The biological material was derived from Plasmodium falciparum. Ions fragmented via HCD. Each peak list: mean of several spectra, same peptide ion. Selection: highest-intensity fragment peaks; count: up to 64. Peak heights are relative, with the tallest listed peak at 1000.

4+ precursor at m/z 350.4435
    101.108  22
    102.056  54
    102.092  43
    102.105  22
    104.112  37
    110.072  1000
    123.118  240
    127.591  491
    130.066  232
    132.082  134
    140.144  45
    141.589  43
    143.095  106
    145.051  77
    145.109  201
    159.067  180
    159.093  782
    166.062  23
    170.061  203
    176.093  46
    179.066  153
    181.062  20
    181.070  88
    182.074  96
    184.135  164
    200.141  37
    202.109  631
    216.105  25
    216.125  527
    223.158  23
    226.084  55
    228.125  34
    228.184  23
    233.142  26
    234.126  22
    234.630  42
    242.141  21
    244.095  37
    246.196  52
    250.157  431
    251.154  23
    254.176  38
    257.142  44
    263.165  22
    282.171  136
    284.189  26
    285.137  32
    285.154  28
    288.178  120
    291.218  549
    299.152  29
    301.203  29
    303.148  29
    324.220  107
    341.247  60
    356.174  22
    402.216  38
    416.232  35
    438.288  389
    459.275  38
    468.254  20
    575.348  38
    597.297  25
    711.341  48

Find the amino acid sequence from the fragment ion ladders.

From precursor m/z 350.4435 and charge 4+, the neutral mass comes to 1397.745 Da.

In the y series, reading runs from the C-terminus and begins at water plus a proton (19.018):
y1 291.218: +272.200 = K(+144.10)
y2 438.288: +147.070 = F
y3 575.348: +137.060 = H
End of the y ladder to MH+: 823.40 = unidentified residues

The b series goes from the N-terminus, and its starting value is a proton (1.007):
b1 282.171: +281.164 = H with the terminal +144.10
b2 468.254: +186.083 = W
b3 597.297: +129.043 = E
b4 711.341: +114.044 = N

From b 711.341, y 575.348 and the neutral mass: 113.07 = L/I

The peptide matched here is [iTRAQ4plex]-HWENLHFK[iTRAQ4plex]; its mass is calculated as 1397.745 Da. The ladders do not distinguish L from I.

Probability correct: 0.99
What each peak is: 102.056 = imm. E, 110.072 = imm. H, 141.589 = b(1)++, 145.109 = cleaved tag, 159.093 = imm. W, 234.630 = b(2)++, 254.176 = a(1), 282.171 = b(1), 288.178 = y(3)++, 291.218 = y(1), 299.152 = b(3)++, 356.174 = b(4)++, 438.288 = y(2), 468.254 = b(2), 575.348 = y(3), 597.297 = b(3), 711.341 = b(4)